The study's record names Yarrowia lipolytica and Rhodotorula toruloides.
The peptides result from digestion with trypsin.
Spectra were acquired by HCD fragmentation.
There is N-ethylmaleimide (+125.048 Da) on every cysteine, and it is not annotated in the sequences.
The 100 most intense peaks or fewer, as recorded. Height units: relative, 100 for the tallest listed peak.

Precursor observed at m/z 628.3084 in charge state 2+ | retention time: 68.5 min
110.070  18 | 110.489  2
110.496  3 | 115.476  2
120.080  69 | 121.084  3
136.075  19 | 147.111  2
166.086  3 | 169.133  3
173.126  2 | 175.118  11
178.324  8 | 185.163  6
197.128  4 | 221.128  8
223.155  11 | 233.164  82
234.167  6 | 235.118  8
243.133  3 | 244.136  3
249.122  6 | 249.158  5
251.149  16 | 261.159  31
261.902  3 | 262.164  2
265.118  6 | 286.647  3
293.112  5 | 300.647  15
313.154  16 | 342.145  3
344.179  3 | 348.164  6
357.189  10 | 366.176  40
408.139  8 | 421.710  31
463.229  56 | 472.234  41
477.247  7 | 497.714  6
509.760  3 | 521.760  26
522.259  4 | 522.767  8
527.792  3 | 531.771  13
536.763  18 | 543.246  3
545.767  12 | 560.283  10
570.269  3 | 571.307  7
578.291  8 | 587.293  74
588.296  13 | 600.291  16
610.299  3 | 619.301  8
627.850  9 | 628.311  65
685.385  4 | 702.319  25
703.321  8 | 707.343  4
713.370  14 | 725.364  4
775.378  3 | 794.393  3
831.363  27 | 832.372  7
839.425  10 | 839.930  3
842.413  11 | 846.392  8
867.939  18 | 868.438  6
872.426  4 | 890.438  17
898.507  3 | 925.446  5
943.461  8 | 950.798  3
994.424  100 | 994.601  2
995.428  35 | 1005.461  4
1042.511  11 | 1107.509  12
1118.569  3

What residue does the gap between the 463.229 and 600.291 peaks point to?
The match is histidine (H): gap 137.062, residue mass 137.059.

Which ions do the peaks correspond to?
y1 (166.086) | y2 (313.154) | y4 (543.246) | y7 (890.438) | y8 (1005.461) | b2 (251.149) | b3 (366.176) | b4 (463.229) | b5 (600.291) | b5^2 (300.647) | b6 (713.370) | b6^2 (357.189) | b7 (842.413) | b7^2 (421.710) | b8 (943.461) | b8^2 (472.234) | b9^2 (545.767) | y6-H2O (775.378) | y7-H2O (872.426) | b3-H2O (348.164) | b8-H2O (925.446) | b9-H2O^2 (536.763) | a2 (223.155) | p-H2O^2 (619.301) | p^2 (628.311) | internal-TF-CO (221.128) | internal-PH (235.118) | internal-IE (243.133) | internal-TF (249.122) | internal-IET (344.179) | internal-PHIE (477.247) | internal-PHIET (578.291) | internal-PHIETF (725.364) | H immonium (110.070) | F immonium (120.080) | F immonium 13C (121.084)

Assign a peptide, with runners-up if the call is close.
HLDPHIETFF
Certainty: 0.99